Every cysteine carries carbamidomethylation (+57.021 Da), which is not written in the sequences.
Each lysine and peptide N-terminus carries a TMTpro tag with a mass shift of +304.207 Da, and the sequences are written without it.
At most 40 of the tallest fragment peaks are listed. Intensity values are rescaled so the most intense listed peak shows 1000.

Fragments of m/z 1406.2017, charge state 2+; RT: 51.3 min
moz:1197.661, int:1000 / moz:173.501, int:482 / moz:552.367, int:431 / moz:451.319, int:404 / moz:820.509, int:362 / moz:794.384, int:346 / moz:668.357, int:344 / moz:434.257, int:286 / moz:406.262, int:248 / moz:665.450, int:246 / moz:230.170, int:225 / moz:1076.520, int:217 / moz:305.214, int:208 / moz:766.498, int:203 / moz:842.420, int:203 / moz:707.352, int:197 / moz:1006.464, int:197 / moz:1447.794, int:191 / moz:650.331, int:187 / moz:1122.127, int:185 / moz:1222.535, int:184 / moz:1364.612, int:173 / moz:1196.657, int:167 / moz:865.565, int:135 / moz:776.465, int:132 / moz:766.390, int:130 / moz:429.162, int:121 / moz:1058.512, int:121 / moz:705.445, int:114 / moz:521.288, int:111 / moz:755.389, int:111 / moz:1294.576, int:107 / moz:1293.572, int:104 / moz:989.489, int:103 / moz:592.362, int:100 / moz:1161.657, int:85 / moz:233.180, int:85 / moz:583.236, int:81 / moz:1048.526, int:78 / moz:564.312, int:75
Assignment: ESEGSPDTDAAPGPDTDVTLTK [confident]
Chemical formula: C106[13C]14H193N25[15N]4O47 | Error: -2.4 ppm | Bond coverage: 15 of 21 | Protein: Microtubule-associated protein 4 (Map4, Q5M7W5) | Taxon: Rattus norvegicus | Observed mass: 2810.389 Da | Order taken from the database: P6-D7, T8-D9, P12-P14, D15-D17
Peak assignments:
| m/z | ion |
|---|---|
| 305.214 | intact tag |
| 406.262 | a1 |
| 429.162 | int PDTD |
| 434.257 | b1 |
| 451.319 | y1 |
| 521.288 | b2 |
| 552.367 | y2 |
| 583.236 | int PGPDTD |
| 650.331 | b3 |
| 665.450 | y3 |
| 707.352 | b4 |
| 766.390 | a5 |
| 766.498 | y4 |
| 794.384 | b5 |
| 865.565 | y5 |
| 1006.464 | b7 |
| 1196.657 | y8 |
| 1222.535 | b9 |
| 1293.572 | b10 |
| 1294.576 | b10 13C |
| 1364.612 | b11 |
| 1447.794 | y11 |

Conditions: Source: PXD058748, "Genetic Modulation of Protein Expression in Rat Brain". The sample was prepared from Rattus norvegicus. Conditions of this sample: material: whole brain. The protein sample was treated with trypsin for digestion. Acquisition: HCD on Orbitrap Fusion.